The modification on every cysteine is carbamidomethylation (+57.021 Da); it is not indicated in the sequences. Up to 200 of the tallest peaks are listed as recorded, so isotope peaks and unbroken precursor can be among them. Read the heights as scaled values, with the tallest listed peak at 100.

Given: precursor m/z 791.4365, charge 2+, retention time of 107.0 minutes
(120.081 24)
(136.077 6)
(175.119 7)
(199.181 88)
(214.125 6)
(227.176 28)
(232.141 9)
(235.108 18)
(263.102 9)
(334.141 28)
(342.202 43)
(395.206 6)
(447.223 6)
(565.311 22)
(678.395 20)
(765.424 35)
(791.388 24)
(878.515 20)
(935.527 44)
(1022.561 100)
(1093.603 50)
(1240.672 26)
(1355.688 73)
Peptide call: LIDFASGLSLGLYGR - 99%
Modifications: none | Theoretical neutral mass: 1580.8562 Da | Mass error: +1.4 ppm | Bonds covered: 12 of 14 | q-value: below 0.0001 | Measured neutral mass: 1580.858 Da | Residues whose order the peaks leave open: G11-L12
Annotated peaks:
- 120.081: imm. F
- 136.077: imm. Y
- 175.119: y1
- 199.181: a2
- 227.176: b2
- 232.141: y2
- 235.108: internal-DF-28
- 263.102: internal-DF
- 334.141: internal-DFA
- 342.202: b3
- 395.206: y3
- 447.223: internal-IDFA
- 565.311: y5
- 678.395: y6
- 765.424: y7
- 878.515: y8
- 935.527: y9
- 1022.561: y10
- 1093.603: y11
- 1240.672: y12
- 1355.688: y13

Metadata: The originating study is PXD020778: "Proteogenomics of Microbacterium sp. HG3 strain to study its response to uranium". The material is from Microbacterium sp. Proteolytic enzyme: trypsin. Instrument = Q Exactive HF.